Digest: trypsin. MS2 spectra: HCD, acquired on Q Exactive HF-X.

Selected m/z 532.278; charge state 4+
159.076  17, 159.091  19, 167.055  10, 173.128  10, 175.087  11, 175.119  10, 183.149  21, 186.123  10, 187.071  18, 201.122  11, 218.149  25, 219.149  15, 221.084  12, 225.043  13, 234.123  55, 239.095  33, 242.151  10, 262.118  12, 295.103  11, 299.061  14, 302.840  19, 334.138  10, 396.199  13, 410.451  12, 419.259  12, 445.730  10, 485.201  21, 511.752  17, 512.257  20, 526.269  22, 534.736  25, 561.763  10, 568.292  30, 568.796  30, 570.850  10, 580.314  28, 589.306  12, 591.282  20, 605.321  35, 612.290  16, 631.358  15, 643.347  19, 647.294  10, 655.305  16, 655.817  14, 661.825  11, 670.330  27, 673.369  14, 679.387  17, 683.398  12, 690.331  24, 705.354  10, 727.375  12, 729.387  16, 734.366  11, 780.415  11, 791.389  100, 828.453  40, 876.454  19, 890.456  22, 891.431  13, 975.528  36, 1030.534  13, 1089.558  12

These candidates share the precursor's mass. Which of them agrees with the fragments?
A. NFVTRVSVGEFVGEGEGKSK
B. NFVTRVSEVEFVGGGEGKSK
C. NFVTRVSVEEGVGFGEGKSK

(A)
Matched b and y ions: 13 for A, 6 for B and 7 for C.

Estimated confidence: high, 99%
Explained peaks: a2 (234.123) | b2 (262.118) | int(GEF) (334.138) | y8++ (396.199) | y4 (419.259) | y9++ (445.730) | y17+++ (589.306) | y6 (605.321) | y12++ (612.290) | y13++ (661.825) | y14++ (705.354) | y7 (734.366) | y8 (791.389) | y9 (890.456) | b10 (1089.558)